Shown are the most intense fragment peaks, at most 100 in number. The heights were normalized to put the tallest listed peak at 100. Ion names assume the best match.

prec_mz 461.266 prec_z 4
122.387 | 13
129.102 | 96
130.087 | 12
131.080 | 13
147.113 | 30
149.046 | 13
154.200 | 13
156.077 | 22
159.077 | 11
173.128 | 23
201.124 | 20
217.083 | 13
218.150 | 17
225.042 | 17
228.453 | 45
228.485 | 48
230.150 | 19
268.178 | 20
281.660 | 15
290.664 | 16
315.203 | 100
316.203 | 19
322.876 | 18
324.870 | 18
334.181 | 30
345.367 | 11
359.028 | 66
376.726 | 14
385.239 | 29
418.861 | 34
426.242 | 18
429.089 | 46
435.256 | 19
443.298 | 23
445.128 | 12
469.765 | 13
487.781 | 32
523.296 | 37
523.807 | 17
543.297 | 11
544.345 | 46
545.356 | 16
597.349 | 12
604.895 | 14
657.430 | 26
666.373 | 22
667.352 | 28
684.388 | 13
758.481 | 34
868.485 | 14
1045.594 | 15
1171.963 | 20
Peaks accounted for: {"147.113": "y1", "218.150": "y2", "315.203": "y3", "443.298": "y4", "544.345": "y5", "657.430": "y6", "758.481": "y7", "487.781": "y9²⁺", "1045.594": "y10", "523.296": "y10²⁺", "597.349": "b5", "684.388": "b6", "129.102": "y1-H2O", "130.087": "y1-NH3", "201.124": "y2-NH3", "435.256": "y8-H2O²⁺", "268.178": "b2-NH3", "290.664": "b5-NH3²⁺", "666.373": "b6-H2O", "667.352": "b6-NH3", "334.181": "b6-NH3²⁺", "426.242": "b8-NH3²⁺", "469.765": "b9-NH3²⁺", "131.080": "int(AS-CO)", "159.077": "int(AS)", "217.083": "int(SE)", "230.150": "int(TK)"}
Best match: KRPSQSIASETLTKPAK, very high, 99%
Molecular formula: C79H140N24O26 | Calculated mass: 1841.0371 Da | Explained intensity: 56% | Backbone bonds with an ion: 11 of 16 | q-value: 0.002 | Source protein: Isoform 3 of Ligand-dependent corepressor (LCOR, Q96JN0-3) | Residues: 1480-1496 | Species: Homo sapiens | Observed mass: 1841.035 Da | Specificity: one end was not made by the enzyme

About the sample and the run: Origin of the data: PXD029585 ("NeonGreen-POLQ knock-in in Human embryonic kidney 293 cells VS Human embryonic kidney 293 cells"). Species of origin: Homo sapiens. The sample: strain: HEK-293T; material: nuclear extract; extract: mNeonGreen-Trap immunoprecipitation. Digestion enzyme: trypsin. Which instrument and fragmentation? Orbitrap Exploris 480 and HCD.